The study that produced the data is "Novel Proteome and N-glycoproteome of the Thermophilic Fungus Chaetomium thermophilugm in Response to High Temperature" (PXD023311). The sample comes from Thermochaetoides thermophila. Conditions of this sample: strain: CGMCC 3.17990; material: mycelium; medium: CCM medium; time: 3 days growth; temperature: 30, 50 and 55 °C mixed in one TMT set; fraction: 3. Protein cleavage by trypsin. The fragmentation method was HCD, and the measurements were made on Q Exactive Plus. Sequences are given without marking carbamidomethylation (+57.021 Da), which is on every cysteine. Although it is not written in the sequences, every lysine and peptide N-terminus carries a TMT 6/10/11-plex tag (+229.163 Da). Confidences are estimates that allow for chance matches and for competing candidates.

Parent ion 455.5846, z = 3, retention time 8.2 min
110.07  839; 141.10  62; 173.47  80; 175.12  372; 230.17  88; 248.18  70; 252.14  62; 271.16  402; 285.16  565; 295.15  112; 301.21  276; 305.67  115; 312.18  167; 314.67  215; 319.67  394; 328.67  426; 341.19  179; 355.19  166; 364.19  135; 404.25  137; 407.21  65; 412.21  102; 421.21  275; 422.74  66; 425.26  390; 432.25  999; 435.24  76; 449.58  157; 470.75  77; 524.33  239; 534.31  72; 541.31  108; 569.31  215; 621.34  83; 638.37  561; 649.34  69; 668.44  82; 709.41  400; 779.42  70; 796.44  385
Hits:
1) AMHSANVLHR, 99%
Mods: only the fixed ones; Formula: C55[13C]4H98N19[15N]O15S; Monoisotopic mass: 1363.7346 Da; From protein: Mitogen-activated protein kinase (CTHT_0048470, G0SB08); Protein positions: 135-144; Species: Chaetomium thermophilum; Measured neutral mass: 1363.732 Da; Order not fixed by the main ion series: none
Labelled peaks: 175.12 = y1+, 312.18 = y2+, 425.26 = y3+, 524.33 = y4+, 638.37 = y5+, 709.41 = y6+, 796.44 = y7+, 301.21 = b1+, 432.25 = b2+, 569.31 = b3+, 285.16 = b3++, 328.67 = b4++, 364.19 = b5++, 421.21 = b6++, 470.75 = b7++, 295.15 = y2-NH3+, 621.34 = y5-NH3+, 779.42 = y7-NH3+, 319.67 = b4-H2O++, 355.19 = b5-H2O++, 412.21 = b6-H2O++, 404.25 = a2+, 541.31 = a3+, 449.58 = prec-H2O+++, 110.07 = immonium H, 230.17 = whole tag